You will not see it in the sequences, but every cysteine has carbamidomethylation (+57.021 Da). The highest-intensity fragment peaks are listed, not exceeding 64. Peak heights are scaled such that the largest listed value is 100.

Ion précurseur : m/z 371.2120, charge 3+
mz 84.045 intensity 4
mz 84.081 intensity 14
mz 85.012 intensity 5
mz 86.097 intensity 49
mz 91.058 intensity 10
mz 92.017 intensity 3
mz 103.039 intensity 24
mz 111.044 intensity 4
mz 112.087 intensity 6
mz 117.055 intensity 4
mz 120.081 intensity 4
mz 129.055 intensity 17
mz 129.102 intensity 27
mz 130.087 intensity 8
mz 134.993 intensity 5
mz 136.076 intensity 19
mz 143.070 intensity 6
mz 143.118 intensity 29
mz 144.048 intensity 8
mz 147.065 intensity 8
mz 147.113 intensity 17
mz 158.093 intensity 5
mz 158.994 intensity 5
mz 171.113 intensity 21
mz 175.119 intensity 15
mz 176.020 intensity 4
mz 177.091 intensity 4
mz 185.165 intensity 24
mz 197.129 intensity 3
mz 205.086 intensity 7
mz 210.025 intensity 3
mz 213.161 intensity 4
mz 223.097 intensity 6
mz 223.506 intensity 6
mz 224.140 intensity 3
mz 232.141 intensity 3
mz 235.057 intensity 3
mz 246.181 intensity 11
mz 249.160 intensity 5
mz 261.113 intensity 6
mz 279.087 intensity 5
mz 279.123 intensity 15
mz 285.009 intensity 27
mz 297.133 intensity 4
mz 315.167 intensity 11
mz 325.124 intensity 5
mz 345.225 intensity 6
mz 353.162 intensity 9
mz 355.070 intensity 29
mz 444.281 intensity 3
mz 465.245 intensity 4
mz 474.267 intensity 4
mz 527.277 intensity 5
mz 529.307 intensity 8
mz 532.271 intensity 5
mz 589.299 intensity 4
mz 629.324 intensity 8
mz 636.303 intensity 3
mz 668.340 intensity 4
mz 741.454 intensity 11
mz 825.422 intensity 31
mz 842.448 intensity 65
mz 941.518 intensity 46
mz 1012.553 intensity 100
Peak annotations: 175.119 = y(1)+; 232.141 = y(2)+; 345.225 = y(3)+; 474.267 = y(4)+; 589.299 = y(5)+; 842.448 = y(7)+; 941.518 = y(8)+; 1012.553 = y(9)+; 171.113 = b(2)+; 158.093 = y(1)-NH3+; 825.422 = y(7)-NH3+; 143.118 = a(2)+; 197.129 = internal VP; 668.340 = internal PRDELG; 84.045 = immonium E-H2O; 86.097 = immonium L/I; 112.087 = immonium R-NH3
Sequences that fit:
1. VAVPRDELGR [99%]
Formula: C47H82N16O15
Calculated monoisotopic mass: 1110.6146 Da
Precursor mass error: -0.3 ppm
Share of listed intensity explained: 48%
Cleavages seen: 8 of 9
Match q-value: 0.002
Organism: Saccharomyces cerevisiae
Neutral mass: 1110.614 Da
Cleavage: one end was not made by the enzyme
Stretches of unproven order: P4-R5

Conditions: Species listed for the study: Chlamydomonas reinhardtii and Saccharomyces cerevisiae. Recorded for this sample: material: cell lysate; medium: full medium with 2% glucose; extract: GFP-Trap co-immunoprecipitation, on-bead tryptic digest. The digesting enzyme was trypsin. Instrument | Q Exactive HF. Peaks come from MaxQuant's processed lists, in which most multiply charged fragments are given as 1+.